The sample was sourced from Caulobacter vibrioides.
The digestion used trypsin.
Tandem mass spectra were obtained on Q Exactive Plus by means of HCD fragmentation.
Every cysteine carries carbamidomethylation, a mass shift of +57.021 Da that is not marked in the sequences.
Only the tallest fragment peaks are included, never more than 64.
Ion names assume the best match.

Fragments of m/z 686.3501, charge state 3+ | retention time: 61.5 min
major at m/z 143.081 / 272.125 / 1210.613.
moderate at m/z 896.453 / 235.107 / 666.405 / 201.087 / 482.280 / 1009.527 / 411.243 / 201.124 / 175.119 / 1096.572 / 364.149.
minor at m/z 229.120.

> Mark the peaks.
175.12: y1 | 411.24: y3 | 482.28: y4 | 666.41: y6 | 896.45: y8 | 1009.53: y9 | 1096.57: y10 | 1210.61: y11 | 143.08: b2 | 272.13: b3 | 201.09: internal AE | 201.12: internal SL | 229.12: internal EV | 235.11: internal YA | 364.15: internal YAE

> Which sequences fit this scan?
AAEVYAEINSLDDALAHVR
Estimated confidence: 99%

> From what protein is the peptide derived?
TolB protein (CCNA_00115, A0A0H3C2S9), residues 811 to 829.

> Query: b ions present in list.
b2 and b3.

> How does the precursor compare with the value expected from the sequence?
The expected m/z is 686.3481, making the error +2.9 ppm.